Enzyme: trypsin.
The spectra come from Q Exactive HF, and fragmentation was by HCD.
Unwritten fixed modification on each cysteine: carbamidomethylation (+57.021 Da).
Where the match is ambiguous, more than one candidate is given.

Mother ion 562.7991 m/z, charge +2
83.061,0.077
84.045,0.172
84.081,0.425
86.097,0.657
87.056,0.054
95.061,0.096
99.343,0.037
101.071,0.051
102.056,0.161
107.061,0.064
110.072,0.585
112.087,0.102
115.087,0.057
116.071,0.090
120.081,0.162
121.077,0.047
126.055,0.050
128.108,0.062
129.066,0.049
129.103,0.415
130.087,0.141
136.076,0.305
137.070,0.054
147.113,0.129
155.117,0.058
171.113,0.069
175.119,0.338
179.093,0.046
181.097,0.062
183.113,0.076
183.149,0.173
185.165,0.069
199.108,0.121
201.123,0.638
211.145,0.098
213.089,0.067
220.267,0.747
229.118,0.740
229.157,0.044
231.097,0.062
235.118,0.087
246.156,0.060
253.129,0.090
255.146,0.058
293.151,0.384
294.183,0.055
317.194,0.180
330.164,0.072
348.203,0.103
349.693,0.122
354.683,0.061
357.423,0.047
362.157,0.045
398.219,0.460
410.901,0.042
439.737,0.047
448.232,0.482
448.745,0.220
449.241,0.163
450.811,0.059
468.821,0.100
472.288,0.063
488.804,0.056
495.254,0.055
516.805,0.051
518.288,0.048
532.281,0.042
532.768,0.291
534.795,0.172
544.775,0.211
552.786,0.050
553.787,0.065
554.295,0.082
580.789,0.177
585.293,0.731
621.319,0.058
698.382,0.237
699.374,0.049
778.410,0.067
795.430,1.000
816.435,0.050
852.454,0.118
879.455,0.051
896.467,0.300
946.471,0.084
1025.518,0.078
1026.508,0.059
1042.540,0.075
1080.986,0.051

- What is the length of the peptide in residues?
  Number of residues: 10.

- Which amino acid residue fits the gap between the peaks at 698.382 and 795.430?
  Subtraction gives 97.048, which matches the residue mass of proline (P) (97.053).

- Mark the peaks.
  {"imm(E-H2O)": 84.045, "imm(L/I)": 86.097, "imm(E)": 102.056, "imm(H)": 110.072, "imm(R-NH3)": 112.087, "int(TP-CO)": 171.113, "y1": 175.119, "int(TP-H2O)": 181.097, "int(PL-CO)": 183.149, "int(TP)": 199.108, "a2": 201.123, "int(PL)": 211.145, "int(ET-H2O)": 213.089, "b2": 229.118, "int(ET)": 231.097, "y2": 246.156, "y5^2": 293.151, "y3": 317.194, "b3": 330.164, "int(PLH)": 348.203, "y6^2": 349.693, "y7^2": 398.219, "y8-H2O^2": 439.737, "y4": 448.232, "y8^2": 448.745, "precursor-H2O^2": 553.787, "y5": 585.293, "int(PLHMAA)": 621.319, "y6": 698.382, "y7-NH3": 778.410, "y7": 795.430, "y9": 1025.518}

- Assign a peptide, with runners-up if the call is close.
  VETPLHMAAR - high

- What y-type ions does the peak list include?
  y1, y2, y3, y4, y5, y6, y7, y8 and y9.

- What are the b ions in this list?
  b2 and b3.

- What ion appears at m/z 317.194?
  m/z 317.194: y3, the last 3 residues (AAR), charge 1+.